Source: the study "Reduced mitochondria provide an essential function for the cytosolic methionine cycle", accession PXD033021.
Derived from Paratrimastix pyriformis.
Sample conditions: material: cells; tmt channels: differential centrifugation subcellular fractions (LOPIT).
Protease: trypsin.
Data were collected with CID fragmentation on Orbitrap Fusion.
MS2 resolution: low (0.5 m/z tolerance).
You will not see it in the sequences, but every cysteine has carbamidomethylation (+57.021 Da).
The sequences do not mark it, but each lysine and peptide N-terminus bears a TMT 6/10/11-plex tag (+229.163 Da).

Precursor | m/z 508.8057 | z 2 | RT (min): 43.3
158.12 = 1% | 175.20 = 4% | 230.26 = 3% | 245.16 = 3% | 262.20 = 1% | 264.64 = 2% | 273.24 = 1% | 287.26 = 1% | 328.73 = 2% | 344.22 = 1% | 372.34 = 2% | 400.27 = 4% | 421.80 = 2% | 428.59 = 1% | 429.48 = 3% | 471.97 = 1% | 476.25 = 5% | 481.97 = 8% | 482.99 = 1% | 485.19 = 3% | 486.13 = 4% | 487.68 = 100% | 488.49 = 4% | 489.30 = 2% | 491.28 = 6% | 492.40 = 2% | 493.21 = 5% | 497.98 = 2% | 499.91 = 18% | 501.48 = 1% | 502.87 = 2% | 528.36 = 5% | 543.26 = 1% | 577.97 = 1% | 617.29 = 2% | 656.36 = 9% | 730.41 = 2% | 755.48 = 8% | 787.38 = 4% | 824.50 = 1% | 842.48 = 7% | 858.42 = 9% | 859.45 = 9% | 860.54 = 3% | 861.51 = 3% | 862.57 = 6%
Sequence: GLQQVSR (confidence 99%)
Error: -0.9 ppm
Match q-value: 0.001
Taxon: Paratrimastix pyriformis
Precursor neutral mass: 1015.597 Da
Residues the ladder does not order: G1-L2
Identified fragments:
158.12 = 1% n/a | 175.20 = 4% y1 | 230.26 = 3% n/a | 245.16 = 3% n/a | 262.20 = 1% y2 | 264.64 = 2% n/a | 273.24 = 1% n/a | 287.26 = 1% n/a | 328.73 = 2% n/a | 344.22 = 1% n/a | 372.34 = 2% n/a | 400.27 = 4% b2 | 421.80 = 2% n/a | 428.59 = 1% n/a | 429.48 = 3% n/a | 471.97 = 1% n/a | 476.25 = 5% n/a | 481.97 = 8% n/a | 482.99 = 1% n/a | 485.19 = 3% n/a | 486.13 = 4% n/a | 487.68 = 100% n/a | 488.49 = 4% n/a | 489.30 = 2% n/a | 491.28 = 6% n/a | 492.40 = 2% n/a | 493.21 = 5% n/a | 497.98 = 2% n/a | 499.91 = 18% precursor-H2O 2+ | 501.48 = 1% n/a | 502.87 = 2% n/a | 528.36 = 5% b3 | 543.26 = 1% n/a | 577.97 = 1% n/a | 617.29 = 2% n/a | 656.36 = 9% b4 | 730.41 = 2% n/a | 755.48 = 8% b5 | 787.38 = 4% n/a | 824.50 = 1% n/a | 842.48 = 7% b6 | 858.42 = 9% n/a | 859.45 = 9% n/a | 860.54 = 3% n/a | 861.51 = 3% n/a | 862.57 = 6% n/a